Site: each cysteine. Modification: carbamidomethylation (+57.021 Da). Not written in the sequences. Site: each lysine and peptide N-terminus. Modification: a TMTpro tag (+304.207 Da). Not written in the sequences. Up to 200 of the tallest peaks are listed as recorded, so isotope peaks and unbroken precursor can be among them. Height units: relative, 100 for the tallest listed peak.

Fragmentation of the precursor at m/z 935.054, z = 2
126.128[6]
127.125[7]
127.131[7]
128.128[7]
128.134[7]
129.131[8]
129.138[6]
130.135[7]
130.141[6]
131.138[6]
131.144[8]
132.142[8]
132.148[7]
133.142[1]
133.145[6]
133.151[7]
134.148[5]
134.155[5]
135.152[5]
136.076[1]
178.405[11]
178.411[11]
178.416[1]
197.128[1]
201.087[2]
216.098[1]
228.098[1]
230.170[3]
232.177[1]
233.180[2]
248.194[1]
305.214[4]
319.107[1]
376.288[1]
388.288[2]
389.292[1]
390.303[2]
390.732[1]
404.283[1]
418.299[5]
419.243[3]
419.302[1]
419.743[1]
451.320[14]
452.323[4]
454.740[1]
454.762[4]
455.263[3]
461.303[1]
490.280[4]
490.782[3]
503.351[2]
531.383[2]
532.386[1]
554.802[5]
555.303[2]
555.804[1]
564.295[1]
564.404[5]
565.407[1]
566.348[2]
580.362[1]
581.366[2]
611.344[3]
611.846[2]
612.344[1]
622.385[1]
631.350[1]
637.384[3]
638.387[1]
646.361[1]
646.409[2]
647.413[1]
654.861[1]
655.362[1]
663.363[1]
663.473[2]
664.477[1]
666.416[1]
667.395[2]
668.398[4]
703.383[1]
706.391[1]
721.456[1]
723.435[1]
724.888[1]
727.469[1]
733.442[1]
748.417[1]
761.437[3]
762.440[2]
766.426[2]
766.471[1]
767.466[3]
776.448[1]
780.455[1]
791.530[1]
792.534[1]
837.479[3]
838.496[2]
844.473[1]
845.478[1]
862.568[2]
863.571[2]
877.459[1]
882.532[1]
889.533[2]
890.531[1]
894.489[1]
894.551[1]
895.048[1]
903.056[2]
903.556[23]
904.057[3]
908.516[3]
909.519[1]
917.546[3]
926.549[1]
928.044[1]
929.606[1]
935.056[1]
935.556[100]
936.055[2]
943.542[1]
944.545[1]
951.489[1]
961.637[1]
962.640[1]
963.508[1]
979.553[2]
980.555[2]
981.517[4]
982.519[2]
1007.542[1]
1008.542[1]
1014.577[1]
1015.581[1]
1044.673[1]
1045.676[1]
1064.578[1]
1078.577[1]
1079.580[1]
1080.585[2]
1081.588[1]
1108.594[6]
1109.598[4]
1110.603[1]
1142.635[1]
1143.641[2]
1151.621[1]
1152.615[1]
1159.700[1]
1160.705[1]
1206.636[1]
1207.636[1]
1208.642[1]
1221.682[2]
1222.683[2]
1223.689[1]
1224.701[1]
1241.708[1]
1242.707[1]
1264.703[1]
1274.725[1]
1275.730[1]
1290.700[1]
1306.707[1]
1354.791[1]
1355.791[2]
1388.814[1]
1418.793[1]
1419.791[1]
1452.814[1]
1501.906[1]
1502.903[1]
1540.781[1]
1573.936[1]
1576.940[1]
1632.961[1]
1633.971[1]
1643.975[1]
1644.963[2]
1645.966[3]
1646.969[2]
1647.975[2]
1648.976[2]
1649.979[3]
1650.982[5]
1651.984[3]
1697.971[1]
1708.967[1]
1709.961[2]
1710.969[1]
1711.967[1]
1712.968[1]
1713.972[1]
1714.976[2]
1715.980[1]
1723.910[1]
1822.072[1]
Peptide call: LIDDM(ox)VAQVLK
Confidence in the match: 0.99
Next best: none found
Modified residues: oxidation on M5; Explained intensity: 37%; From protein: Isocitrate dehydrogenase [NADP], mitochondrial (IDH2, P48735); Residues: 289-299; Taxon: Homo sapiens; Observed mass: 1868.093 Da
Peak labels: 126.128 is tag reporter, 127.125 is tag reporter, 127.131 is tag reporter, 128.128 is tag reporter, 128.134 is tag reporter, 129.131 is tag reporter, 129.138 is tag reporter, 130.135 is tag reporter, 130.141 is tag reporter, 131.138 is tag reporter, 131.144 is tag reporter, 132.142 is tag reporter, 132.148 is tag reporter, 133.142 is tag reporter, 133.145 is tag reporter, 133.151 is tag reporter, 134.148 is tag reporter, 134.155 is tag reporter, 135.152 is tag reporter, 305.214 is cleaved tag, 390.303 is a1, 418.299 is b1, 419.302 is b1 M+1, 451.320 is y1, 452.323 is y1 M+1, 531.383 is b2, 532.386 is b2 M+1, 564.404 is y2, 565.407 is y2 M+1, 646.409 is b3, 647.413 is b3 M+1, 663.473 is y3, 664.477 is y3 M+1, 733.442 is a4, 761.437 is b4, 762.440 is b4 M+1, 791.530 is y4, 792.534 is y4 M+1, 844.473 is b5-CH4SO, 845.478 is b5-CH4SO M+1, 862.568 is y5, 863.571 is y5 M+1, 903.056 is precursor-CH4SO^2, 926.549 is precursor-NH3^2, 935.056 is precursor^2, 943.542 is b6-CH4SO, 944.545 is b6-CH4SO M+1, 961.637 is y6, 962.640 is y6 M+1, 1007.542 is b6, 1008.542 is b6 M+1, 1014.577 is b7-CH4SO, 1044.673 is y7-CH4SO, 1045.676 is y7-CH4SO M+1, 1078.577 is b7, 1142.635 is b8-CH4SO, 1159.700 is y8-CH4SO, 1206.636 is b8, 1207.636 is b8 M+1, 1208.642 is b8 M+2, 1241.708 is b9-CH4SO, 1242.707 is b9-CH4SO M+1, 1274.725 is y9-CH4SO, 1354.791 is b10-CH4SO, 1418.793 is b10, 1419.791 is b10 M+1

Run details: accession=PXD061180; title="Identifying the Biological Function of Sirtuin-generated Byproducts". Organism(s): Homo sapiens. Experimental condition: strain: HCT116; material: cell lysate; extract: soluble fraction after 48-58 °C heat gradient; multiplexed treatments: water control, O-acetyl-ADP-ribose, ADP-ribose, nicotinamide, NAD, AMP (1 mM each). The proteins were cleaved with trypsin. Spectra were recorded on Orbitrap Fusion Lumos using HCD fragmentation.